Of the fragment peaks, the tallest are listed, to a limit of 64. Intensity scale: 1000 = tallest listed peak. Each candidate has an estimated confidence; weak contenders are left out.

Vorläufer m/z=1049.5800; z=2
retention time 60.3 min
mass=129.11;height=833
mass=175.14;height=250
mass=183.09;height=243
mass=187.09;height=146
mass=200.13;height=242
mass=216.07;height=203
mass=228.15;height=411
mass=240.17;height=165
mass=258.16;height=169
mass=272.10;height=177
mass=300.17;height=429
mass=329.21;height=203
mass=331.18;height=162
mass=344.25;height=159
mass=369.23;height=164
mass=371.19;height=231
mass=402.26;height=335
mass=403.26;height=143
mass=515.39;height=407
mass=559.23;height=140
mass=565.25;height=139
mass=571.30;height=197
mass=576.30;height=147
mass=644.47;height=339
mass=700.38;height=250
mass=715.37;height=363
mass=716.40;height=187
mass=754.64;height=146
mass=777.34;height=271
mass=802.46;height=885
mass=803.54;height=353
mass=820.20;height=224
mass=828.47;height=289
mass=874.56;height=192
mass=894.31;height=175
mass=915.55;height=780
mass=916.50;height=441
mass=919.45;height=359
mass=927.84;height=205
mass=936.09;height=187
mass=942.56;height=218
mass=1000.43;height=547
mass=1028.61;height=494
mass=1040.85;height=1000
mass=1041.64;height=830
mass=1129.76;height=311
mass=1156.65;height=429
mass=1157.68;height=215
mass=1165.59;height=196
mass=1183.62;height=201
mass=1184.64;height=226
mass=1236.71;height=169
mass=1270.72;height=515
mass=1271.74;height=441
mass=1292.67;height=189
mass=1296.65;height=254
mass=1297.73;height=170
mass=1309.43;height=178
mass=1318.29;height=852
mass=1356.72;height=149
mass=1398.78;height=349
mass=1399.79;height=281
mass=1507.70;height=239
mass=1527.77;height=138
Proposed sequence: VKTLEEQNQLLSAELGGLR
Confidence: 99%
Chemical formula: C90H156N26O31
Calculated mass: 2097.1430 Da
Precursor error: +1.2 ppm
Protein: Nestin (Nes, Q6P5H2)
Protein's organism: Mus musculus
Residues the ladder does not order: L4-E5, G16-L18
Peak assignments: y1 = 175.14 | y4 = 402.26 | y5 = 515.39 | y6 = 644.47 | y7 = 715.37 | y8 = 802.46 | y9 = 915.55 | y10 = 1028.61 | y11 = 1156.65 | y12 = 1270.72 | y13 = 1398.78 | y14 = 1527.77 | y17²⁺ = 936.09 | y18²⁺ = 1000.43 | b2 = 228.15 | b3 = 329.21 | b5 = 571.30 | b6 = 700.38 | b7 = 828.47 | b8 = 942.56 | b10 = 1183.62 | b11 = 1296.65 | b10-H2O = 1165.59 | a2 = 200.13 | prec-H2O²⁺ = 1040.85 | y7+i = 716.40 | y8+i = 803.54 | y9+i = 916.50 | y11+i = 1157.68 | y12+i = 1271.74 | b11+i = 1297.73 | y13+i = 1399.79

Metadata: Organism of origin: Mus musculus. Sample details: strain: TX1072 female embryonic stem cell line or derived clone; material: embryonic stem cell nuclear extract; extract: anti-FLAG immunoprecipitation, on-bead digest. Proteins were subjected to digestion with trypsin. Fragmentation by HCD; spectra measured on Orbitrap Fusion. Expect fragment mass errors of up to 0.5 m/z.